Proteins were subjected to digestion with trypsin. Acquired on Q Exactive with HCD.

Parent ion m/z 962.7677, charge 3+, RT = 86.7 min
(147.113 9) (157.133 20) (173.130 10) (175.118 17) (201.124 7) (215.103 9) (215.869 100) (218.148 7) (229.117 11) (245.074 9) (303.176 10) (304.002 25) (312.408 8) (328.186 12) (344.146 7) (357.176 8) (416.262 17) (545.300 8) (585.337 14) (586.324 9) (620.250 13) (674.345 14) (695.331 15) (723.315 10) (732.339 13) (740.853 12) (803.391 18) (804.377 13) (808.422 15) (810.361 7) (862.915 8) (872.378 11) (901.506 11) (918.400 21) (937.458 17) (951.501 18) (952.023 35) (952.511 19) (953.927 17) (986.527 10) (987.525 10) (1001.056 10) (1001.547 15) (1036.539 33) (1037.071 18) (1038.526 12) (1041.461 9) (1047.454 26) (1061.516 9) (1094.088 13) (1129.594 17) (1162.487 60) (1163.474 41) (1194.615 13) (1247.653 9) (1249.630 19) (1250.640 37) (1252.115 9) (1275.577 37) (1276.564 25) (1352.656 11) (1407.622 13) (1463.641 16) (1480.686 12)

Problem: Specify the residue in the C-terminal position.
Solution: It is arginine (R).

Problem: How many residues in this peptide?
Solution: Number of residues: 25.

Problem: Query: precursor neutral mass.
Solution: First m/z − 1.00728, then × 3: 2885.281 Da.

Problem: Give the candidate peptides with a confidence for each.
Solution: TDLEHVLEVNDGTGMLDEDEEELQR (confidence 0.99)

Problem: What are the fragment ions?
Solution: y(1) at 175.118; y(2) at 303.176; y(3) at 416.262; y(4) at 545.300; y(5) at 674.345; b(6) at 695.331; y(12)-H2O(2+) at 723.315; b(14)-NH3(2+) at 732.339; b(14)(2+) at 740.853; y(6) at 803.391; b(7) at 808.422; b(16)(2+) at 862.915; y(7) at 918.400; b(8) at 937.458; b(9) at 1036.539; y(8) at 1047.454; y(9) at 1162.487; y(10) at 1275.577; y(12) at 1463.641; b(14) at 1480.686